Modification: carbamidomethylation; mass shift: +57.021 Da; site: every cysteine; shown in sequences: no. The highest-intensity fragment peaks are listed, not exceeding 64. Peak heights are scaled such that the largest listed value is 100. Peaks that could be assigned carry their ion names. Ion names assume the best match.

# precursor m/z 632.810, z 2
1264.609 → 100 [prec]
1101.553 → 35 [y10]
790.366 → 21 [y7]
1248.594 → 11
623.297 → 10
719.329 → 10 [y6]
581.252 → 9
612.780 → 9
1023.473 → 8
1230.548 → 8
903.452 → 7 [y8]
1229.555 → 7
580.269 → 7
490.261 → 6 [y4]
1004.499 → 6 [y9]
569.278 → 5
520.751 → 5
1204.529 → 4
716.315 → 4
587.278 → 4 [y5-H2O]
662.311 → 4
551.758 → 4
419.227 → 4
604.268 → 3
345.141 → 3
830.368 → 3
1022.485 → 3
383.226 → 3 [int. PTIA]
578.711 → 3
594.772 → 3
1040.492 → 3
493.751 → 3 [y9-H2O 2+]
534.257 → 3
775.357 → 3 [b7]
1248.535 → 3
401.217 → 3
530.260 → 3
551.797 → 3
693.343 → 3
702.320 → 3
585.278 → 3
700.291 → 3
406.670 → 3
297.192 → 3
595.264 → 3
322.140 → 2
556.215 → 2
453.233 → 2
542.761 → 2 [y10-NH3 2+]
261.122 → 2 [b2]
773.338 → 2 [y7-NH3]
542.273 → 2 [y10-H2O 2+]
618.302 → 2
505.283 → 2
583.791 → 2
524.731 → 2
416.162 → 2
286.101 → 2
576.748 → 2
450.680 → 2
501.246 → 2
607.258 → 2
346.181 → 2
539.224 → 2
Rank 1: YPTIANDNTQK
P(correct): 99%
Other candidates: n/a
Formula: C54H85N15O20
Calculated monoisotopic mass: 1263.6095 Da
Matched intensity: 53%
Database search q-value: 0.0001
Protein match: Transcriptional regulatory protein SIN3 (SIN3, P22579)
Protein positions: 1418-1428
Neutral mass: 1263.605 Da
Residues whose order the peaks leave open: N6-D7, N8-K11

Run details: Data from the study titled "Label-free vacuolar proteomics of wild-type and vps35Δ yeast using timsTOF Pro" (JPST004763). Taxonomy: Saccharomyces cerevisiae. Proteins were cut into peptides with trypsin. The spectra were recorded on timsTOF Pro.